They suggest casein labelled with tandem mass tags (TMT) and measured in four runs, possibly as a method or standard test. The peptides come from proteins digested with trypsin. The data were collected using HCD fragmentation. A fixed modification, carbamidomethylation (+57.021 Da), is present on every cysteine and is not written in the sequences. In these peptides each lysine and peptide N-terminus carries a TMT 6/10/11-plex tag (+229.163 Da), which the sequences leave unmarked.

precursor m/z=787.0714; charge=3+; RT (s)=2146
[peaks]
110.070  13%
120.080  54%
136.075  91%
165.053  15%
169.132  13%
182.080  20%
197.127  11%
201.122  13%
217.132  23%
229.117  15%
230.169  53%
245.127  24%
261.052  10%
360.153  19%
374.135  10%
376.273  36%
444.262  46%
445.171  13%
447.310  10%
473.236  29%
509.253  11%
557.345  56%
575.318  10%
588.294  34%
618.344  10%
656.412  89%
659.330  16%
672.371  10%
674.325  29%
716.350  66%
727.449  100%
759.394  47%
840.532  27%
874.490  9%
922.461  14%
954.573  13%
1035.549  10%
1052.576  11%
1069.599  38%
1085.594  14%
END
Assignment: VDIVAINDPFIDLNYM(+15.99)VY
ID confidence: weak
Other possibilities: VDIVAINDP(+15.99)FIDLNYMVY, very weak
Same sequence; the site is what is uncertain.
Ions assigned (first sequence): 182.080 [y1], 444.262 [b2], 557.345 [b3], 656.412 [b4], 727.449 [b5], 840.532 [b6], 954.573 [b7], 1069.599 [b8], 1052.576 [b8-NH3], 201.122 [int. DI-CO], 217.132 [int. PF-CO], 229.117 [int. DI], 245.127 [int. PF], 360.153 [int. DPF], 473.236 [int. DPFI], 120.080 [imm F], 136.075 [imm Y], 230.169 [tag ion]